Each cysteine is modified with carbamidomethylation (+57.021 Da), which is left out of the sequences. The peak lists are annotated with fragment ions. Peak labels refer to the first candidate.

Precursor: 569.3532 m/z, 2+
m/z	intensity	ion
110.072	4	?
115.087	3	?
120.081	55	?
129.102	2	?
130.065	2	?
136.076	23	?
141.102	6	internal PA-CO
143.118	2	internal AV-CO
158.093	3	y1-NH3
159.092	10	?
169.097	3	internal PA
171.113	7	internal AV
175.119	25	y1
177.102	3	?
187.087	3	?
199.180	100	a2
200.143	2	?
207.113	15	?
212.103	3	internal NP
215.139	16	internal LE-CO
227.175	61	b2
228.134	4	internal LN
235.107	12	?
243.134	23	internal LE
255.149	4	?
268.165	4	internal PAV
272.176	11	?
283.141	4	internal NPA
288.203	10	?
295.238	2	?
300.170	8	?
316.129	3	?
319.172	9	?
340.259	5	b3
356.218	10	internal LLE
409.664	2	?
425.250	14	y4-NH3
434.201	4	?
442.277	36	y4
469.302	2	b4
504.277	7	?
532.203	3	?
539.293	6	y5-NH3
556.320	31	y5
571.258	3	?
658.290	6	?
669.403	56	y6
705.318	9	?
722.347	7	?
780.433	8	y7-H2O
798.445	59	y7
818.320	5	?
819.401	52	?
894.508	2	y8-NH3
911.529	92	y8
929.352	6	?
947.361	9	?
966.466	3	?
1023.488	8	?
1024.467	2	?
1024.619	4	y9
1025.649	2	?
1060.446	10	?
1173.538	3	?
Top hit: LLLELNPAVR
Reliability: 99%
Precursor error: +0.1 ppm | Matched intensity: 65% | Cleavages seen: 7 of 9 | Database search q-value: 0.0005 | Taxon: Spodoptera frugiperda | Measured neutral mass: 1136.692 Da | Residues the ladder does not order: P7-V9

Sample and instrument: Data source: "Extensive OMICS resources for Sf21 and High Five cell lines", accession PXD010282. Species listed for the study: Spodoptera frugiperda and Trichoplusia ni. Sample details: strain: Sf21; material: cells; extract: tryptic peptides, high pH reversed-phase prefractionated; method: MaxQuant Andromeda peak list, HCD FTMS. Enzyme: trypsin. Fragment peaks have been charge-reduced to 1+ wherever their charge could be determined.